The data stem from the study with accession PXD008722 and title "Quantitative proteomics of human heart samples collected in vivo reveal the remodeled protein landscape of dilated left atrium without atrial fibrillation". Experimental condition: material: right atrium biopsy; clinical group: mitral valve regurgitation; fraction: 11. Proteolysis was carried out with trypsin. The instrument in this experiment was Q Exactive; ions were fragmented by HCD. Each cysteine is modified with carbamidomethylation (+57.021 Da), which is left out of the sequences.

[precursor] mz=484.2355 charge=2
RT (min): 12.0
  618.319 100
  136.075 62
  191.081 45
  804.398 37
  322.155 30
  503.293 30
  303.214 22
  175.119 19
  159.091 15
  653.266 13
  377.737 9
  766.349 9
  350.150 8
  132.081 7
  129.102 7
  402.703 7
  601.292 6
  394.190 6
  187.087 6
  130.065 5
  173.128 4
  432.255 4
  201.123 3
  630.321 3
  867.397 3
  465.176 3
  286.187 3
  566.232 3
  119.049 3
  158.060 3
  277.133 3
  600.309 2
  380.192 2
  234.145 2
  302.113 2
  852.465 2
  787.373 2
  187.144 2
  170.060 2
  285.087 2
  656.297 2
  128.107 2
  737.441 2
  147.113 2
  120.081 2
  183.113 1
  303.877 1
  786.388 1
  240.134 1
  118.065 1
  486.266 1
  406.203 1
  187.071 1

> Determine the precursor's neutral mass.
Multiplying (m/z − 1.00728) by 2 gives a neutral mass of 966.456 Da.

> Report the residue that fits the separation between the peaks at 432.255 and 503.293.
The residue mass of alanine (A) is 71.037, which matches the gap of 71.038.

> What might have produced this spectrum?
{"YWDAEKR": 0.99}

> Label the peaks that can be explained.
mz,ion
136.075,imm Y
159.091,imm W
175.119,y1
187.071,DA internal
286.187,y2-NH3
302.113,WD internal
303.214,y2
322.155,a2
350.150,b2
394.190,y6-NH3^2
402.703,y6^2
432.255,y3
465.176,b3
486.266,y4-NH3
503.293,y4
600.309,y5-H2O
601.292,y5-NH3
618.319,y5
786.388,y6-H2O
787.373,y6-NH3
804.398,y6

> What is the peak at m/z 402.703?
m/z 402.703 represents y6^2, namely the last 6 residues (WDAEKR), charge 2+.

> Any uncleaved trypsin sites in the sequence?
Yes, 1; the enzyme did not cut after K6.

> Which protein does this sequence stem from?
Aspartate aminotransferase, cytoplasmic (GOT1, P17174), residues 161 to 167.